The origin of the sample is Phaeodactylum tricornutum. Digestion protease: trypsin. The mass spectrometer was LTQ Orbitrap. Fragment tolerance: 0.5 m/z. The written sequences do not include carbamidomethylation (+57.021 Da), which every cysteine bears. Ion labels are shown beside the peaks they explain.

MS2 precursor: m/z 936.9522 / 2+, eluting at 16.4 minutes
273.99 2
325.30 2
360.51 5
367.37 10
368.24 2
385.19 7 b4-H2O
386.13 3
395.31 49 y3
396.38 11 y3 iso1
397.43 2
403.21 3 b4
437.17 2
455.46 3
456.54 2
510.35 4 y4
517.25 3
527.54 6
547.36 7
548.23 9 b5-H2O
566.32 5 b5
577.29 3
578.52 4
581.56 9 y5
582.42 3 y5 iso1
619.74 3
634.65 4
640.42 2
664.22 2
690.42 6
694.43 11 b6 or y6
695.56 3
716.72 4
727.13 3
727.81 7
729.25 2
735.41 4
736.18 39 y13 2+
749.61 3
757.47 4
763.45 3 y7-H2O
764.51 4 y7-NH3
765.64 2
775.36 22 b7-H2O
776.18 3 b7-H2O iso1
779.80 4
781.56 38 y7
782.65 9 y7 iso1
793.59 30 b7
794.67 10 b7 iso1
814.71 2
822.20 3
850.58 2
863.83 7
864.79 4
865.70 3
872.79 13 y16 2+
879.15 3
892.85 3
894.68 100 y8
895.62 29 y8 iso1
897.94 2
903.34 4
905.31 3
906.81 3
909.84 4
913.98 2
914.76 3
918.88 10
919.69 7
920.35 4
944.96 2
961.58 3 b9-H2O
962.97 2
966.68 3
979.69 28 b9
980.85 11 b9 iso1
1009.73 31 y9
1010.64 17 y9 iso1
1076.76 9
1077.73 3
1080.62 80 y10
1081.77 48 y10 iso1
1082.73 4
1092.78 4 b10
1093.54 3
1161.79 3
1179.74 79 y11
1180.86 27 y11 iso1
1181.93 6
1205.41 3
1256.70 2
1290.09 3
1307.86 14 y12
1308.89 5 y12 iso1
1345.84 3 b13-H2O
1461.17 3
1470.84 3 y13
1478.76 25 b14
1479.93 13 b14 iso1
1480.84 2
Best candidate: [Acetyl]-STGDYKVADISLADYGR
Confidence: 0.99
Lower-ranked matches: none found
Modified residues: acetylation on the N-terminus
Mass error: -0.1 ppm
Intensity explained: 78%
From protein: Adenosylhomocysteinase (PHATRDRAFT_18319, B7FT14)
Protein's organism: Phaeodactylum tricornutum
Precursor neutral mass: 1871.890 Da
Order taken from the database: T2-D4, S11-L12, Y15-R17